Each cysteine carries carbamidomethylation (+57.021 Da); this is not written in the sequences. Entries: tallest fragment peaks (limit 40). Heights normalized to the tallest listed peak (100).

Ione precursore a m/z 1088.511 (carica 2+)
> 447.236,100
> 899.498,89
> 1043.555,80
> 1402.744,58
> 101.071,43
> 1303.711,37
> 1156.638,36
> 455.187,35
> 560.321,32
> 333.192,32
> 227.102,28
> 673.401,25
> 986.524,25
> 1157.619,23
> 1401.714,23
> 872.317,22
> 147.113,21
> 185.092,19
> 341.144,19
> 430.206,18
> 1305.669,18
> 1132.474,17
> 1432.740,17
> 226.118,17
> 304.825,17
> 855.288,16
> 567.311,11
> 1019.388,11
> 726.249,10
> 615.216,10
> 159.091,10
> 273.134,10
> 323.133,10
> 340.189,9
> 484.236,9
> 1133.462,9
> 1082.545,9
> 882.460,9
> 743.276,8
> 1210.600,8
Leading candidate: DPQNCQEFLGSPELINWK via the M+1 peak (high)
Modified residues: only the fixed ones | Chemical formula: C96H143N25O31S | Theoretical neutral mass: 2174.0103 Da | Explained intensity: 82% | Cleavages seen: 14 of 17 | Source protein: Glycine N-acyltransferase (GLYAT, Q6IB77) | Residues: 82-99 | Taxon: Homo sapiens | Neutral mass: 2175.007 Da (M+1 peak) | Stretches of unproven order: D1-Q3, P12-E13
Peaks accounted for:
- 147.11: y1+ +K
- 333.19: y2+ +W
- 447.24: y3+ +N
- 560.32: y4+ +I
- 673.40: y5+ +L
- 899.50: y7+ +PE
- 986.52: y8+ +S
- 1043.56: y9+ +G
- 1156.64: y10+ +L
- 1303.71: y11+ +F
- 1432.74: y12+ +E
- 341.14: b3+ +DPQ
- 455.19: b4+ +N
- 615.22: b5+ +C
- 743.28: b6+ +Q
- 872.32: b7+ +E
- 1019.39: b8+ +F
- 1132.47: b9+ +L
- 430.21: y3-NH3+
- 882.46: y7-NH3+
- 323.13: b3-H2O+
- 726.25: b6-NH3+
- 855.29: b7-NH3+
- 185.09: a2+
- 226.12: internal PQ
- 227.10: internal PE
- 340.19: internal PEL
- 567.31: internal PELIN
- 101.07: Q immonium
- 159.09: W immonium

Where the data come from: This sample is of Homo sapiens origin. The sample: material: liver tissue; method: LC-MS/MS, Q Exactive HF. The protease used was trypsin. Which fragmentation method? HCD.